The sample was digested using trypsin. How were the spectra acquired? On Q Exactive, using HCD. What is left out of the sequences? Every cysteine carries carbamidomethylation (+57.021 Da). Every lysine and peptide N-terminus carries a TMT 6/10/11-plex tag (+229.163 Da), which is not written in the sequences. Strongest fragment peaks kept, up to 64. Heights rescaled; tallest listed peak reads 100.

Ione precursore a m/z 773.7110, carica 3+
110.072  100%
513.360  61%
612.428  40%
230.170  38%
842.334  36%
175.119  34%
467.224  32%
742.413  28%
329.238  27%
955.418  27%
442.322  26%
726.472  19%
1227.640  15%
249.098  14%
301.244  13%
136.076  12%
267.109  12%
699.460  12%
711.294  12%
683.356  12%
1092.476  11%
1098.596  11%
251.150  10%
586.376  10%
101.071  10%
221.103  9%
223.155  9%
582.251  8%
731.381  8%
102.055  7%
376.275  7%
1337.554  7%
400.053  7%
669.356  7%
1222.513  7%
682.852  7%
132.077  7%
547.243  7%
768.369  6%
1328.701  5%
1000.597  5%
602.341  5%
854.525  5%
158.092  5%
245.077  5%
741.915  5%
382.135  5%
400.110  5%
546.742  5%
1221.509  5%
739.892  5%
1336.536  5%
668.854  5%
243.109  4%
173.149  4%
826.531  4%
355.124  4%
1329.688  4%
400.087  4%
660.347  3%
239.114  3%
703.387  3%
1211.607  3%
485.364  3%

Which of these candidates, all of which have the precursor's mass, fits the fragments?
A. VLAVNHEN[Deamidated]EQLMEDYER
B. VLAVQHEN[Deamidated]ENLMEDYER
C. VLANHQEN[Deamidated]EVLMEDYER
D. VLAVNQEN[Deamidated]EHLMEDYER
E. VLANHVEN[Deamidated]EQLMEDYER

D - VLAVNQEN[Deamidated]EHLMEDYER.

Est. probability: 99%
Peak annotations: 101.071 imm(Q) | 102.055 imm(E) | 110.072 imm(H) | 136.076 imm(Y) | 158.092 y(1)-NH3 | 175.119 y(1) | 223.155 internal HL-CO | 230.170 intact tag | 239.114 internal EH-CO | 243.109 internal NQ | 245.077 internal EN[Deamidated] | 249.098 internal EH-H2O | 251.150 internal HL | 267.109 internal EH | 301.244 a(1) | 329.238 b(1) | 382.135 internal N[Deamidated]EH | 442.322 b(2) | 467.224 y(3) | 485.364 a(3) | 513.360 b(3) | 546.742 y(8)^2 | 582.251 y(4) | 612.428 b(4) | 682.852 b(10)^2 | 711.294 y(5) | 726.472 b(5) | 826.531 a(6) | 842.334 y(6) | 854.525 b(6) | 955.418 y(7) | 1092.476 y(8) | 1098.596 b(8) | 1221.509 y(9) | 1222.513 y(9) 13C | 1227.640 b(9) | 1336.536 y(10)